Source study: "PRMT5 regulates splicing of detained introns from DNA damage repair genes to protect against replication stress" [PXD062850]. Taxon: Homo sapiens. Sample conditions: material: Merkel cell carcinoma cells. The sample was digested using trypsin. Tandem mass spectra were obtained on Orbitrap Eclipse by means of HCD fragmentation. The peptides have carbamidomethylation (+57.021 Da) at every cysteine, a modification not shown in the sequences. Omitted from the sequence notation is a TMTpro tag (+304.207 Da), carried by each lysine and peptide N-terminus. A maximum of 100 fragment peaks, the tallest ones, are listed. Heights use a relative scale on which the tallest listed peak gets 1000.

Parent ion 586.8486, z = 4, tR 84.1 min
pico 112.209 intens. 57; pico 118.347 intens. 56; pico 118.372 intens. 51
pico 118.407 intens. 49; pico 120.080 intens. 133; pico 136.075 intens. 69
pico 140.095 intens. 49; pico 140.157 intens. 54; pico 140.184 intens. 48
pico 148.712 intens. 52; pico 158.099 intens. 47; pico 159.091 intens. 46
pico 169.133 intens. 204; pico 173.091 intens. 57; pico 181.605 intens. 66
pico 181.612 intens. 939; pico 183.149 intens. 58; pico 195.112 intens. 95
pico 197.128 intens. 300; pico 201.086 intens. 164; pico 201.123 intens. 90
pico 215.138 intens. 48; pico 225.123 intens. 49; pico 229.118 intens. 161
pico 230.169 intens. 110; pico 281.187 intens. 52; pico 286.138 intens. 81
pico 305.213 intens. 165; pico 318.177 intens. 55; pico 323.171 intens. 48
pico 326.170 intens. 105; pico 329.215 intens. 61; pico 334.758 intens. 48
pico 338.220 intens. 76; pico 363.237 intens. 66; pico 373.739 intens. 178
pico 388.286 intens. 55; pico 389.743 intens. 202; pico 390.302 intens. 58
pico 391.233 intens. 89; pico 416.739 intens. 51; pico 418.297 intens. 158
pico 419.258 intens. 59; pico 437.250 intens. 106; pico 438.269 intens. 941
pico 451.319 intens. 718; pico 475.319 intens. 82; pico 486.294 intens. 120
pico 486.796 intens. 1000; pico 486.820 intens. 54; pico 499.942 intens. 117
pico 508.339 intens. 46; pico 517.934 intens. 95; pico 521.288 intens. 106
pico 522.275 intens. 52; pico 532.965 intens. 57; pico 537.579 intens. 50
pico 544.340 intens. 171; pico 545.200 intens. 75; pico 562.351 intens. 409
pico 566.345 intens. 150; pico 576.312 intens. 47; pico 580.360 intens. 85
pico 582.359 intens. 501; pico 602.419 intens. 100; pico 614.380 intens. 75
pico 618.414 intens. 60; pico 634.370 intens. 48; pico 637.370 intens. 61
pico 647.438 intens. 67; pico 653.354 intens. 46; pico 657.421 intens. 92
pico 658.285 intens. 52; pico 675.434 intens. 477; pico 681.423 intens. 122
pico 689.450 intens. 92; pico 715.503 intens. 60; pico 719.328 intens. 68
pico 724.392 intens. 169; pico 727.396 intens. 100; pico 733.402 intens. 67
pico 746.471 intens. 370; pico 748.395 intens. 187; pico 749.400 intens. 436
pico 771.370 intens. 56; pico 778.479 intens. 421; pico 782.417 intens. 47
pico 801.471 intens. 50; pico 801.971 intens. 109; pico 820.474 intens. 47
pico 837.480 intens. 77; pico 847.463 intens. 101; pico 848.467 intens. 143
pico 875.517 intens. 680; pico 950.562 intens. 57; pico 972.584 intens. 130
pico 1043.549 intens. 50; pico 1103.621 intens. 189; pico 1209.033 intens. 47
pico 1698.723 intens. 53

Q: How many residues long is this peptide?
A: 17 residues.

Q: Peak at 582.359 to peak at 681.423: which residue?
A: Gap: 99.064 | Match: valine (V) | Residue mass: 99.068

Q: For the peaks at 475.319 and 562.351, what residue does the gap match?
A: Observed difference: 87.032. Matching residue: serine (S). Residue mass: 87.032.

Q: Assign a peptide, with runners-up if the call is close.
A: LGSIAEIDLGVPPPVMK - very high

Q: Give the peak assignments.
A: 486.796 is y6^2, 438.269 is y5^2, 451.319 is y1, 875.517 is b6, 582.359 is y2, 675.434 is b4, 778.479 is y4, 562.351 is b3, 746.471 is b5, 197.128 is int VP, 169.133 is int VP-28, 389.743 is y4^2, 1103.621 is b8, 544.340 is b3-18, 305.213 is cleaved tag, 201.086 is int AE, 229.118 is int ID, 418.297 is b1, 972.584 is y6, 681.423 is y3, 195.112 is int PP, 657.421 is b4-18, 201.123 is int SI, 391.233 is int VPPP, 475.319 is b2, 286.138 is int DLG, 647.438 is a4, 390.302 is a1, 173.091 is int AE-28, 522.275 is int PPPVM